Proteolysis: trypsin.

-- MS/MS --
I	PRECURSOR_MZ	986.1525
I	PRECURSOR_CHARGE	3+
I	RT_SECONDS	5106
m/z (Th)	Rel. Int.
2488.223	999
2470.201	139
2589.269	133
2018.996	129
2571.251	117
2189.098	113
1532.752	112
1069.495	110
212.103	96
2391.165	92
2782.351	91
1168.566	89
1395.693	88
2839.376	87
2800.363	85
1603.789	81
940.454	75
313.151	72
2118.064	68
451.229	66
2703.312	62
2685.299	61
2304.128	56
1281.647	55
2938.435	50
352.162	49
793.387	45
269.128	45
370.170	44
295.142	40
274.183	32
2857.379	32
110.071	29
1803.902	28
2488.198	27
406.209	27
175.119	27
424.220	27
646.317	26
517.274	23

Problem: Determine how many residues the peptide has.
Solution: 27 residues in total.

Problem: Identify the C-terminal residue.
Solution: Arginine, written R.

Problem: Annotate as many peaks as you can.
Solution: [(175.12, "y1 +R"), (517.27, "y4 +NEV"), (646.32, "y5 +E"), (793.39, "y6 +F"), (940.45, "y7 +F"), (1069.50, "y8 +E"), (1168.57, "y9 +V"), (1281.65, "y10 +L"), (1395.69, "y11 +N"), (1532.75, "y12 +H"), (1603.79, "y13 +A"), (1803.90, "y15 +SI"), (2019.00, "y17 +SQ"), (2118.06, "y18 +V"), (2189.10, "y19 +A"), (2304.13, "y20 +D"), (2391.17, "y21 +S"), (2488.20, "y22 +P"), (2589.27, "y23 +T"), (2703.31, "y24 +N"), (2800.36, "y25 +P"), (2857.38, "y26 +G"), (2782.35, "b26"), (2470.20, "y22-H2O"), (2571.25, "y23-H2O"), (2685.30, "y24-H2O"), (2839.38, "y26-H2O"), (451.23, "b5-H2O"), (212.10, "internal-PN"), (295.14, "internal-FF"), (313.15, "internal-PNT"), (370.17, "internal-GPNT"), (110.07, "H immonium")]

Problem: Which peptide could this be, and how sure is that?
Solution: VGPNTPSDAVSQSIAHNLVEFFENEVR
Estimated probability: 0.99